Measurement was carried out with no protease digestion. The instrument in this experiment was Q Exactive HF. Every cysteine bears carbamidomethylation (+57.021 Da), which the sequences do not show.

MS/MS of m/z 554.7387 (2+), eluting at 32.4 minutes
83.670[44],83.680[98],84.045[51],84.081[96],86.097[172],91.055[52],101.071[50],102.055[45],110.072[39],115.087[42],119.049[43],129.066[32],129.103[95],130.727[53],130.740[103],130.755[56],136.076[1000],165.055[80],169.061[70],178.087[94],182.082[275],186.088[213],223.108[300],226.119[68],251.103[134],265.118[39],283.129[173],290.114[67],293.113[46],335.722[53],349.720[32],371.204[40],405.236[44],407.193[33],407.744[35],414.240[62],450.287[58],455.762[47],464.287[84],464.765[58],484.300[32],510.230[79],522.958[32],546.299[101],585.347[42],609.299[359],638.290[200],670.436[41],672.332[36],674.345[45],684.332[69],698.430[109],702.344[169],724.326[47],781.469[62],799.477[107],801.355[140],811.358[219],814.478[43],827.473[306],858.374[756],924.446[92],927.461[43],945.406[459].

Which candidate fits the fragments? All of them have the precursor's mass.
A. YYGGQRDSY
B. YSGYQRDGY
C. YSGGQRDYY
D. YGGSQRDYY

Answer: B
Matches among the b and y ions: 2 for A, 7 for B, 5 for C and 2 for D.

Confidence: firm
Marked peaks: imm Q-NH3 at 84.05, imm Q at 101.07, imm Y at 136.08, y1 at 182.08, a2 at 223.11, b2 at 251.10, b3-H2O at 290.11, y4 at 510.23, y5 at 638.29, y6 at 801.36, y7 at 858.37, y8 at 945.41